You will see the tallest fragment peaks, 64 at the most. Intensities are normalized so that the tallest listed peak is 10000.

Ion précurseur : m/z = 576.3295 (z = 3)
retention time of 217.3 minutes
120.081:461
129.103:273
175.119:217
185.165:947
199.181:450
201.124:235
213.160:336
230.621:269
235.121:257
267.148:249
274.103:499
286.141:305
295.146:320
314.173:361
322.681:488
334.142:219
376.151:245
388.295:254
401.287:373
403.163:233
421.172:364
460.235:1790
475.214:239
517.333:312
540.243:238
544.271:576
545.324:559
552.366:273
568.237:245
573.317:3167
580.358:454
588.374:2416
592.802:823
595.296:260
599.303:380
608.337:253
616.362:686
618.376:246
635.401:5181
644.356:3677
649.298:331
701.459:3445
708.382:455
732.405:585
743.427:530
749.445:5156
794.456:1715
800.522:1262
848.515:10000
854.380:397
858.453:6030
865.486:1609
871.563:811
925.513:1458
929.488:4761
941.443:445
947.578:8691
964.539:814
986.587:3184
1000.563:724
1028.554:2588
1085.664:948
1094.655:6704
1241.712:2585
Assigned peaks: 175.119: y1+ +R, 401.287: y3+ +LL, 635.401: y5+ +PH, 749.445: y6+ +N, 848.515: y7+ +V, 947.578: y8+ +V, 1094.655: y9+ +F, 1241.712: y10+ +F, 213.160: b2+ +VL, 618.376: y5-NH3+, 185.165: a2+, 201.124: internal-LS, 235.121: internal-PH, 267.148: internal-FF-CO, 274.103: internal-SGE, 295.146: internal-FF, 334.142: internal-GEF, 421.172: internal-SGEF, 120.081: F immonium
Peptide: VLSGEFFVVNPHLLR, probability 0.99
Elemental formula: C82H127N21O20
Error: +5.8 ppm
Protein: Ribonucleoside-diphosphate reductase (BN1205_013310, B9PYC5)
Measured neutral mass: 1725.967 Da
Order not shown by the fragments: V1-L2, S3-E5, P11-H12

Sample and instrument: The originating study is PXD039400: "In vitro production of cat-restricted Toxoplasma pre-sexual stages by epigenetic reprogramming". Species in the dataset: Homo sapiens and Toxoplasma gondii RH. Sample details: strain: RH AP2XII-1 mAID / AP2XI-2 mAID; material: infected human foreskin fibroblast cells; genotype: AP2XII-1 and AP2XI-2 conditional double knockdown (auxin-inducible degron); treatment: indole-3-acetic acid (AP2 depletion); time: 48 h; medium: DMEM with 10% fetal bovine serum. The enzyme used for digestion was trypsin. Spectrometer: Q Exactive HF.